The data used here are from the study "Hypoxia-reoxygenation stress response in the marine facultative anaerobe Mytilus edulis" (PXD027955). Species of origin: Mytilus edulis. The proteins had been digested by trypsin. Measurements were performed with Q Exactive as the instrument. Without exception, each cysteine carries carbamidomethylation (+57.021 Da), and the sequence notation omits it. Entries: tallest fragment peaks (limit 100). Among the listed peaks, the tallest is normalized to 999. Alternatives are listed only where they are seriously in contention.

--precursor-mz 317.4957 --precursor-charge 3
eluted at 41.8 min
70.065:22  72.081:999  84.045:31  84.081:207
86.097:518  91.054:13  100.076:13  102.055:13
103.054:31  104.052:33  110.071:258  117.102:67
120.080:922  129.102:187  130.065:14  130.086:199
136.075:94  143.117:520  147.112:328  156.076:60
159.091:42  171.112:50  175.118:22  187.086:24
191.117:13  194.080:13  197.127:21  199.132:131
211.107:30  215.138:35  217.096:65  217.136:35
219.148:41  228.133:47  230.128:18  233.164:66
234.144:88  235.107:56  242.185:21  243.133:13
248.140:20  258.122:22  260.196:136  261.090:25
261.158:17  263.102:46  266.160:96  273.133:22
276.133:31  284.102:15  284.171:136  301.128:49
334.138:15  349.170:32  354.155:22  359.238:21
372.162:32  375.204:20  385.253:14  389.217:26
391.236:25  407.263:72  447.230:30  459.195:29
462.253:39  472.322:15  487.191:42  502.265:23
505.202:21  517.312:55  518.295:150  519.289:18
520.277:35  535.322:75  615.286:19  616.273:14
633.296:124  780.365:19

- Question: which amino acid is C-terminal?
  Lysine, symbol K.

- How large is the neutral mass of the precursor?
  Multiplying (m/z − 1.00728) by 3 gives a neutral mass of 949.465 Da.

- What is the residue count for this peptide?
  Residues: 8.

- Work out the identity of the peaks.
  147.112 [y1 +K], 284.171 [y2 +H], 447.230 [y3 +Y], 633.296 [y5 +DA], 780.365 [y6 +F], 171.112 [b2 +AV], 129.102 [y1-H2O], 130.086 [y1-NH3], 266.160 [y2-H2O], 615.286 [y5-H2O], 616.273 [y5-NH3], 143.117 [a2], 235.107 [int AY], 263.102 [int FD], 273.133 [int YH-CO], 301.128 [int YH], 334.138 [int FDA], 372.162 [int AYH], 487.191 [int DAYH], 72.081 [imm V], 84.081 [imm K-NH3], 110.071 [imm H], 120.080 [imm F], 136.075 [imm Y]

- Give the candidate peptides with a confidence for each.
  AVFDAYHK
How sure: 99%